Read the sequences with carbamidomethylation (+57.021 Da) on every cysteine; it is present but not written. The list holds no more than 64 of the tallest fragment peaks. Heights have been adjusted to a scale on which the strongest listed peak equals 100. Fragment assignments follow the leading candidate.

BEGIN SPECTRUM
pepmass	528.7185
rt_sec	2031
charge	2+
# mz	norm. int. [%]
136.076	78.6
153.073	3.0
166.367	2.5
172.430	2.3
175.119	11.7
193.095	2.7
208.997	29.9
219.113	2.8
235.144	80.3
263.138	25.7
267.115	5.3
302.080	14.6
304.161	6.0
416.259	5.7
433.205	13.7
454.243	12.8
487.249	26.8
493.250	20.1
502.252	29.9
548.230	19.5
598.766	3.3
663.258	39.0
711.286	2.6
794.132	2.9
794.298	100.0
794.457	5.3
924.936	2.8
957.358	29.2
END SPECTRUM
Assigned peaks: imm(Y) (136.08), y1 (175.12), a2 (235.14), b2 (263.14), y2 (304.16), y3 (433.21), y4 (548.23), y5 (663.26), y6 (794.30), y7 (957.36)
Sequence: VYMDDEER, probability 99%
Modifications: none
Precursor mass error: -0.5 ppm
Protein: Nitroreductase (BSQ49_00535, A0A3Q8CAT6)
Position in protein: 188-195
Neutral mass: 1055.422 Da

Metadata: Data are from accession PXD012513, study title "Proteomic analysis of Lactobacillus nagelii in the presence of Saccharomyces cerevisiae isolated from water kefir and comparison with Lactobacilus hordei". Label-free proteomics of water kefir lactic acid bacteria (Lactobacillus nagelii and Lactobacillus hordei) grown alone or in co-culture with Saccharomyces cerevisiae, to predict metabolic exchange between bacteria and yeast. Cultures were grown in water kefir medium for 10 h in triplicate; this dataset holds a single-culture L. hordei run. The peptides result from digestion with trypsin. Instrument: Q Exactive HF; fragmentation: HCD.